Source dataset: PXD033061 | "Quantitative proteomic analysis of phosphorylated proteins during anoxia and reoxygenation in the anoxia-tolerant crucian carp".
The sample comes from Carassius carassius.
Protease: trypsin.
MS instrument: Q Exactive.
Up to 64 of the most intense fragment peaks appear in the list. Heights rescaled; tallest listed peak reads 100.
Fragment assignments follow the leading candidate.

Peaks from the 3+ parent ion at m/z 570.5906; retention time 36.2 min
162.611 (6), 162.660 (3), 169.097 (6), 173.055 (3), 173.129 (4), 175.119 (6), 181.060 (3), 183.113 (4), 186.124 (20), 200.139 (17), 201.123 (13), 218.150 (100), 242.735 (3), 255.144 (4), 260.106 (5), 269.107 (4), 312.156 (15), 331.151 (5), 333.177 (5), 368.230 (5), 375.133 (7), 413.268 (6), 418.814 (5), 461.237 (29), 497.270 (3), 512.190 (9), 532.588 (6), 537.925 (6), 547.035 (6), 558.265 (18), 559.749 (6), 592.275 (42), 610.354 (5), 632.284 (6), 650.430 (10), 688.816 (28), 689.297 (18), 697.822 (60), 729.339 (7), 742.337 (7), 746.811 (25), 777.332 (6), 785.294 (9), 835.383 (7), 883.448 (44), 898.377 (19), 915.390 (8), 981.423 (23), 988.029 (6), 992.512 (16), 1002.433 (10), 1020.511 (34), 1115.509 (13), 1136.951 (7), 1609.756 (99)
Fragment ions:
m/z 169.097: b2-NH3
m/z 186.124: b2
m/z 200.139: y2-H2O
m/z 201.123: y2-NH3
m/z 218.150: y2
m/z 255.144: b3-H3PO4
m/z 260.106: internal MGA
m/z 269.107: internal HM
m/z 333.177: y3
m/z 368.230: b4-H3PO4
m/z 375.133: internal MGAD
m/z 461.237: y5
m/z 497.270: b5-H3PO4
m/z 537.925: parent-H3PO4+++
m/z 558.265: y11++
m/z 559.749: b10++
m/z 592.275: y6
m/z 610.354: b6-H3PO4
m/z 689.297: b13++
m/z 697.822: b14-H3PO4++
m/z 729.339: y7
m/z 742.337: y15-H3PO4++
m/z 746.811: b14++
m/z 883.448: b9-H3PO4
m/z 898.377: y9-NH3
m/z 915.390: y9
m/z 981.423: b9
m/z 1002.433: y10
m/z 1020.511: b10-H3PO4
m/z 1115.509: y11
Interpretation: KGS[Phospho]LELSADHMGADAK - 0.99
PTMs: phosphorylation on S3 | Molecular formula: C67H113N20O28PS | Theoretical neutral mass: 1708.7492 Da | Matched intensity: 67% | Cleavages seen: 9 of 15 | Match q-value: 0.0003 | Order not shown by the fragments: K1-G2, S3-E5, A8-D9, G12-A13, A15-K16